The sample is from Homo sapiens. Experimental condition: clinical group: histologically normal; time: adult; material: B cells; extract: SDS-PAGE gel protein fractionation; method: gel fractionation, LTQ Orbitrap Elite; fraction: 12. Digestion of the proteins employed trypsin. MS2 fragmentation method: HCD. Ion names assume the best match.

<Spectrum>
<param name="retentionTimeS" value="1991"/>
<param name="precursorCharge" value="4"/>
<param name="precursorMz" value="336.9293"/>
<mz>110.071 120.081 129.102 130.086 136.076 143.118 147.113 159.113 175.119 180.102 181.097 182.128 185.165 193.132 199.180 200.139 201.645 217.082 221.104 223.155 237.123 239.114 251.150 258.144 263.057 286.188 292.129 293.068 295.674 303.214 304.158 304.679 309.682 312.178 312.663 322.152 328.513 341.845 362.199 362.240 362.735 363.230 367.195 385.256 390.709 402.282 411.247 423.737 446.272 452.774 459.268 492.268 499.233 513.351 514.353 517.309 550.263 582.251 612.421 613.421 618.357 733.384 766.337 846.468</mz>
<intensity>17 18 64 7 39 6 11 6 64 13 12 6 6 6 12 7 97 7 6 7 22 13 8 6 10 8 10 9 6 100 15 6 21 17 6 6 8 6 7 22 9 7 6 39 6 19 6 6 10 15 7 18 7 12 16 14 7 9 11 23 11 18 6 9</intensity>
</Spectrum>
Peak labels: 175.119 y1, 303.214 y2, 402.282 y3, 201.645 y3^2, 517.309 y4, 618.357 y5, 309.682 y5^2, 733.384 y6, 367.195 y6^2, 846.468 y7, 423.737 y7^2, 492.268 y8^2, 328.513 y8^3, 362.199 y9^3, 499.233 b4, 286.188 y2-NH3, 385.256 y3-NH3, 193.132 y3-NH3^2, 217.082 internal-DT, 221.104 internal-TH-H2O, 223.155 internal-HL-CO, 239.114 internal-TH, 251.150 internal-HL, 110.071 immonium H
Candidates:
* LM[Oxidation]THLDTDVKR: high, 99%
PTMs: oxidation on M2; Formula: C56H97N17O19S; Calculated mass: 1343.6867 Da; Explained intensity: 51%; Bonds covered: 9 of 10; Stretches of unproven order: L1-M2